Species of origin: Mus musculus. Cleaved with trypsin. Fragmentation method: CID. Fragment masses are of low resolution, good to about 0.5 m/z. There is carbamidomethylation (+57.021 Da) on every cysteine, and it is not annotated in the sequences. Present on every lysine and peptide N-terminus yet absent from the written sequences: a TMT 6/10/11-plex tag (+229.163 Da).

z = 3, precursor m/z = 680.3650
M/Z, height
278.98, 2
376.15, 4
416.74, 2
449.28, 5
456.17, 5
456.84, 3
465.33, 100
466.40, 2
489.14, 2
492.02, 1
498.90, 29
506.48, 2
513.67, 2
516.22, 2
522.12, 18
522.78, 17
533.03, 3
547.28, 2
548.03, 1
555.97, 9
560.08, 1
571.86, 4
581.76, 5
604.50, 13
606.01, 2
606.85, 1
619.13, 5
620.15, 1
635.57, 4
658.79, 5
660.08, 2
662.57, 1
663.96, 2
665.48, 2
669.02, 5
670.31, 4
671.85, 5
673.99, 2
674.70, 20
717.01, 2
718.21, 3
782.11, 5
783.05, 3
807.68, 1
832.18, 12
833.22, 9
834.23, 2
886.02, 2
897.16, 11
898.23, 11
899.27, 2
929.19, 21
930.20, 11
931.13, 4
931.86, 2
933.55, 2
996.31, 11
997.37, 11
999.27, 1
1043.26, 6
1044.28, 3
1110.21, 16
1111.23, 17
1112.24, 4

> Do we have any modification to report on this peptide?
Negative.

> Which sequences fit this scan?
YLLYDVNPPEGFNLR (0.99)

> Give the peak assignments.
  465.33 y8^2
  522.12 y9^2
  555.97 b7^2
  604.50 b8^2
  619.13 b3
  620.15 b3 iso1
  782.11 b4
  783.05 b4 iso1
  832.18 y7
  897.16 b5
  929.19 y8
  930.20 y8 iso1
  996.31 b6
  1043.26 y9
  1044.28 y9 iso1
  1110.21 b7

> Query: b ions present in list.
b3, b4, b5, b6, b7 and b8.

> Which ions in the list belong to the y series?
y7, y8 and y9.

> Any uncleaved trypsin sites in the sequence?
None were missed.

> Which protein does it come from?
GDP-fucose protein O-fucosyltransferase 2 (Pofut2, Q8VHI3), residues 45 to 59.